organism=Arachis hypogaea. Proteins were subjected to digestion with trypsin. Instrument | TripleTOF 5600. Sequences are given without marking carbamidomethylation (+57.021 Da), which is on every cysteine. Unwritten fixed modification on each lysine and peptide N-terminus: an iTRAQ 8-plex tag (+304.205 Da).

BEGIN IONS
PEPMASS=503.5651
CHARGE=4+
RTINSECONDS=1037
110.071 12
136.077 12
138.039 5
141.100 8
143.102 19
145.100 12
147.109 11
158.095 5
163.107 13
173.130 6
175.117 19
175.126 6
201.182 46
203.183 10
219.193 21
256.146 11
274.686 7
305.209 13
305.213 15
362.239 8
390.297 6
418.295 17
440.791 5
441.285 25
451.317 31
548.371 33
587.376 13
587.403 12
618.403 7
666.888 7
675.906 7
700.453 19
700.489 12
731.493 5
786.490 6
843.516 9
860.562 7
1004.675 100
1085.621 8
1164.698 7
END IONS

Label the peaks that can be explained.
- 451.32: y1 +K
- 548.37: y2 +P
- 274.69: y2++
- 362.24: b1 +G
- 441.29: b3++ +SK
- 1164.70: b5 +PW
- 675.91: b7++ +VS
- 666.89: b7-H2O++
- 305.21: tag ion

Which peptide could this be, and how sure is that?
GSKPWVSLPK
Confidence in the match: very high, 99%
Not ruled out: none found

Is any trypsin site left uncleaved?
Count: 0.

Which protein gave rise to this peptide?
40S ribosomal protein S4 (Ahy_B09g098635, A0A444XRT3), residues 231 to 240 (other genes whose proteins hold it: 2).

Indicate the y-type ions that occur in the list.
y1 and y2.